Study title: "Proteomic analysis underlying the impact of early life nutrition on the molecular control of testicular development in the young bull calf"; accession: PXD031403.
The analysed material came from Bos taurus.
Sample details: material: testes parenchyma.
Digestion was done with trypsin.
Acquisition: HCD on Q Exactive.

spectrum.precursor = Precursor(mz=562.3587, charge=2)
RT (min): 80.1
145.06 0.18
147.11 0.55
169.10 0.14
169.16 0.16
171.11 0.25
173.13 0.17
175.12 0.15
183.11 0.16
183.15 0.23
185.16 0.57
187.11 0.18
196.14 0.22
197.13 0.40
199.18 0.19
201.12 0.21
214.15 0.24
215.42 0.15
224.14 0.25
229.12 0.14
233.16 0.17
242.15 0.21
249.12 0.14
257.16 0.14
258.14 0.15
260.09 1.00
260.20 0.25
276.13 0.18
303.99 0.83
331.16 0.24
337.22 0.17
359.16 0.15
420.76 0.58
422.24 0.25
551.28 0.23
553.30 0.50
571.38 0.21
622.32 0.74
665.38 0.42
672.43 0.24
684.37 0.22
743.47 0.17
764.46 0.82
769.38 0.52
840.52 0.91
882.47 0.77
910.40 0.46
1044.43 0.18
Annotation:
- 840.52: y8
- 420.76: y8 2+
- 147.11: y1
- 171.11: b2
- 672.43: y6
- 571.38: y5
- 743.47: y7
ID: IGLPATPLLTK
Match probability: 98%
Precursor error: +1.4 ppm; Explained intensity: 19%; Bonds covered: 6 of 10; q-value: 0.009; Protein's organism: Bos taurus; Observed mass: 1122.703 Da
Likely interfering peptide: QLLFAEFQK, charge 2, m/z 562.31; its peaks: b2 242.15, y3 422.24, y4 551.28, y5 622.32, y6 769.38, y7 882.47